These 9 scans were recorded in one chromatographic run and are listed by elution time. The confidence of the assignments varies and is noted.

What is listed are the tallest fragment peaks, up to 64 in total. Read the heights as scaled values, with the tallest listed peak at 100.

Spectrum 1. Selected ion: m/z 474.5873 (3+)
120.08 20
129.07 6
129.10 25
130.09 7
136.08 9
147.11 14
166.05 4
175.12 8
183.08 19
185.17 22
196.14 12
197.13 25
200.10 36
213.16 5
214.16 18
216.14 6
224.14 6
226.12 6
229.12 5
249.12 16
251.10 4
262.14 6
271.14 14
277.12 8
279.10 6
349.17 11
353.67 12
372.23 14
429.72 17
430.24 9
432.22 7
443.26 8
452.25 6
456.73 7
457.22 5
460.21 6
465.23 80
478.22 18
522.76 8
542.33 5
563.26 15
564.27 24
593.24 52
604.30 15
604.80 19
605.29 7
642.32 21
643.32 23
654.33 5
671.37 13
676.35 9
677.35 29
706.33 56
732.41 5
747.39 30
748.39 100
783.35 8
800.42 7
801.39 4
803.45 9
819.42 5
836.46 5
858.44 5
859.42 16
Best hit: unassigned
A peptide near this m/z would explain some peaks: AQALMQER, charge 2, m/z 473.74; its peaks: 175.12 [y1], 200.10 [b2], 271.14 [b3], 563.26 [y4], 643.32 [b6], 676.35 [y5], 747.39 [y6]

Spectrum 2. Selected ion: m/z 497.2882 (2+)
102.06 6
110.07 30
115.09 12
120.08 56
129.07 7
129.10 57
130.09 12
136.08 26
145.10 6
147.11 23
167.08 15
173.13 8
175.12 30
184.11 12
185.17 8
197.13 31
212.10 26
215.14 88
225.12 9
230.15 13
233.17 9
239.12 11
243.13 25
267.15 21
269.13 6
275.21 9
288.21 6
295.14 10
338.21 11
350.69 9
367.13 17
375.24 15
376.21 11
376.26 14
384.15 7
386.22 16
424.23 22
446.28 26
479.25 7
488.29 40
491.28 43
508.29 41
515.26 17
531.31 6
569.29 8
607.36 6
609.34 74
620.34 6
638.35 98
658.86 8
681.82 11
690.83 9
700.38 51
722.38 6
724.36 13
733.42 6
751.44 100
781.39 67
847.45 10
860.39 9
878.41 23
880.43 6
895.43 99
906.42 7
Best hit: EILNYITK
Confidence in the match: weak
Next best: EIISFIGSK - very weak
Fragment ions (top candidate): 102.06 [a1], 129.10 [y1-18], 130.09 [y1-17], 136.08 [immonium Y], 147.11 [y1], 215.14 [a2], 225.12 [b2-18], 230.15 [y2-18], 243.13 [b2], 338.21 [b3-18], 620.34 [y5-18], 638.35 [y5], 733.42 [y6-18], 751.44 [y6]

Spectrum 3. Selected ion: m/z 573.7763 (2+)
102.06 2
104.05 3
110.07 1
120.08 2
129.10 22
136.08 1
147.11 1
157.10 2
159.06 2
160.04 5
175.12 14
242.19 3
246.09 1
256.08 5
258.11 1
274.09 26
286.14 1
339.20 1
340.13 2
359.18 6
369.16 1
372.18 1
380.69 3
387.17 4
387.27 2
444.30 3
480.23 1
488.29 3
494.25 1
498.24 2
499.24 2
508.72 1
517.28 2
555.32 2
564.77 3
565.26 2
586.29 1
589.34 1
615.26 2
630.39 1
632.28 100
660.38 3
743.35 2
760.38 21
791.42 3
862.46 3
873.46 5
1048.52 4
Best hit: unidentified

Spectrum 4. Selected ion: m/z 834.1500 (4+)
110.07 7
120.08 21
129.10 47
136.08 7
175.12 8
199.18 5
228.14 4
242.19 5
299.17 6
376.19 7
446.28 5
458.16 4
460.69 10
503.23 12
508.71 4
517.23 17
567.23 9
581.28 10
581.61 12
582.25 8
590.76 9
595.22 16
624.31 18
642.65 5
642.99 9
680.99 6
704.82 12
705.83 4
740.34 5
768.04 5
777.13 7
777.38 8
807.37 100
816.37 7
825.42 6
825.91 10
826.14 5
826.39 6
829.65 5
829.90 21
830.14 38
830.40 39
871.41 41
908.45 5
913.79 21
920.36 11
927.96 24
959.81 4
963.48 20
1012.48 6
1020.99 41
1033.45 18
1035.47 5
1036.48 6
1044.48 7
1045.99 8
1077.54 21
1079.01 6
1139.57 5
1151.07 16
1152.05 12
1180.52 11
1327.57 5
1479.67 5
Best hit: no peptide assigned

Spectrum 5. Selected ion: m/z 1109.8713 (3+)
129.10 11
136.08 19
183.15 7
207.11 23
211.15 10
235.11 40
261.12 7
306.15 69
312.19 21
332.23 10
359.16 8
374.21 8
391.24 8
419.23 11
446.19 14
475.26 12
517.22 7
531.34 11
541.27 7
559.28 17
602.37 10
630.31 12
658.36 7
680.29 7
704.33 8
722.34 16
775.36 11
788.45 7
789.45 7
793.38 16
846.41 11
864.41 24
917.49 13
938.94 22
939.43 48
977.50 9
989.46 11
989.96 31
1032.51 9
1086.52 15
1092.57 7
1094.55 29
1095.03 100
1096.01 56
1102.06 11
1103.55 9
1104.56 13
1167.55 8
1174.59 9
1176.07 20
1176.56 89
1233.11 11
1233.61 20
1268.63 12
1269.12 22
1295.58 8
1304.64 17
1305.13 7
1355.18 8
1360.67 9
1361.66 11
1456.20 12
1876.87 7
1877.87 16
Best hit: none found

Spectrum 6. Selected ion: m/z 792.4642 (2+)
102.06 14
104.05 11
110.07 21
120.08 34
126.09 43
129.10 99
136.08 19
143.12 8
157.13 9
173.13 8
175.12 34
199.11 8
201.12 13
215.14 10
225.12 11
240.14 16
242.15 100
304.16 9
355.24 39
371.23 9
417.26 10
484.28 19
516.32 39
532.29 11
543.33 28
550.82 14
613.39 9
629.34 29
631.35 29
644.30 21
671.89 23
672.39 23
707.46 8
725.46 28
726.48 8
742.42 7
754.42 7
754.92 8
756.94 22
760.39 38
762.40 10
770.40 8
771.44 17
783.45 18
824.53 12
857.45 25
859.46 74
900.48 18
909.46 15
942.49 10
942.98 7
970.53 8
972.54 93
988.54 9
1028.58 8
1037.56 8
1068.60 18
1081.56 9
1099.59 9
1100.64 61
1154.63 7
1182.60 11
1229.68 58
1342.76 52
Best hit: AK(ac)LEKLVEDLVER
Confidence in the match: strong
Mods: acetylation on K2; Theoretical neutral mass: 1582.8930 Da; Protein's organism: Nitratidesulfovibrio vulgaris
Fragment ions: 102.06 [immonium E], 126.09 [immonium K(ac)-17], 143.12 [immonium K(ac)], 175.12 [y1], 225.12 [b2-17], 242.15 [b2], 304.16 [y2], 355.24 [b3], 484.28 [b4], 516.32 [y4], 550.82 [y9^2], 631.35 [y5], 671.89 [y11^2], 672.39 [y11^2 isotope], 725.46 [b6], 756.94 [y12^2], 760.39 [y6], 783.45 [parent-18^2], 824.53 [b7], 859.46 [y7], 972.54 [y8], 1068.60 [b9], 1100.64 [y9], 1229.68 [y10], 1342.76 [y11]
Probably co-isolated: RAEGTEPPKVIVTEFNNVTTAFMVSGVNR, charge 4, m/z 791.67; its peaks: 532.29 [y5], 644.30 [b6], 762.40 [y7], 909.46 [y8], 1182.60 [y11]

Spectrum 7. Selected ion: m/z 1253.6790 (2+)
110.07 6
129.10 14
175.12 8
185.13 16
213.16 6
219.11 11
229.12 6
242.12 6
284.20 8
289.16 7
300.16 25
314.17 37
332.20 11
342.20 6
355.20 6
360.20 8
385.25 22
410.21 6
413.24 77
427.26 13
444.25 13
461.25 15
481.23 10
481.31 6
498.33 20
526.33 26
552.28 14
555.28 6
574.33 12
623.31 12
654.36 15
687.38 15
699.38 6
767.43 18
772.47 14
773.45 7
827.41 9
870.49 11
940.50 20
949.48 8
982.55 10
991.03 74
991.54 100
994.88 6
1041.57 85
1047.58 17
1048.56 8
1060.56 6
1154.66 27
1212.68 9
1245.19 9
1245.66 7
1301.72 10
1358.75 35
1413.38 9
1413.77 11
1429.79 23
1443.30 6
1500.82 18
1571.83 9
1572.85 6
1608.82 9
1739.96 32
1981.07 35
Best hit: no confident match
A peptide near this m/z would explain some peaks: IAEVLPGSPAAAAGFLPGDVVLTAGGR, charge 2, m/z 1253.69; its peaks: 175.12 [y1], 185.13 [b2], 289.16 [y3], 314.17 [b3], 360.20 [y4], 413.24 [b4], 461.25 [y5], 526.33 [b5], 574.33 [y6], 767.43 [b8], 1041.57 [y11], 1154.66 [y12], 1301.72 [y13], 1358.75 [y14], 1429.79 [y15], 1500.82 [y16]

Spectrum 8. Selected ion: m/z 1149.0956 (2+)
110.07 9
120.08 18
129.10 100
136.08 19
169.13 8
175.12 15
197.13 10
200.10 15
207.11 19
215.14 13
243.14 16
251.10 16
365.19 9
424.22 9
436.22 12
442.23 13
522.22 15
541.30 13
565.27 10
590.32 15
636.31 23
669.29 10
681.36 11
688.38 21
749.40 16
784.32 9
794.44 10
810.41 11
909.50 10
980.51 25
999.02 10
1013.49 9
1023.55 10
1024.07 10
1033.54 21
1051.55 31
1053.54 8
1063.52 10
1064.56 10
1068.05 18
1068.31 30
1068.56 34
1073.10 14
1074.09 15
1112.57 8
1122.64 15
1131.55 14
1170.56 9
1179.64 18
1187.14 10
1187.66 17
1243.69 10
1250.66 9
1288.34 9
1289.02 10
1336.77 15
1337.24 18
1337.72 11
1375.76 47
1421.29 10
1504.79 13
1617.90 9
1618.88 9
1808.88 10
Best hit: no peptide assigned

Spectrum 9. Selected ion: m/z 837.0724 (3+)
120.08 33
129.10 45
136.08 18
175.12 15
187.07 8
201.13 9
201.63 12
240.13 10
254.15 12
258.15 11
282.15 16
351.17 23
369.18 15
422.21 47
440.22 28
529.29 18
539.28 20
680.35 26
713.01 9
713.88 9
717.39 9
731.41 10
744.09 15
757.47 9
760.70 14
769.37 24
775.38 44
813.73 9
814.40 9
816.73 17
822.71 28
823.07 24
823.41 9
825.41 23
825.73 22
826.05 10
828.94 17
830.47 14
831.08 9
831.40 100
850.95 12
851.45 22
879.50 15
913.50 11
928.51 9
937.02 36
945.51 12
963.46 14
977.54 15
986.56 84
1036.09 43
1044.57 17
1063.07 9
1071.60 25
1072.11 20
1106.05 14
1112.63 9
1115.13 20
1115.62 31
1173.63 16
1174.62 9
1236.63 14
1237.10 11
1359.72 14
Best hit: no peptide assigned

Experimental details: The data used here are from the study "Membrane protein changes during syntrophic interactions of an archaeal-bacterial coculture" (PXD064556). Species listed for the study: Nitratidesulfovibrio vulgaris str. Hildenborough and Methanococcus maripaludis S2. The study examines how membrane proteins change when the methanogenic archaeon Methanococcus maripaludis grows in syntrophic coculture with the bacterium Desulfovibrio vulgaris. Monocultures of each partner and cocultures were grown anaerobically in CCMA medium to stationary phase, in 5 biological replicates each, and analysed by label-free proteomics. Experimental condition: material: whole cells; medium: CCMA medium, anaerobic, 37 °C; time: stationary phase. The digest was prepared with trypsin. Instrument and fragmentation method: Orbitrap Exploris 480, HCD.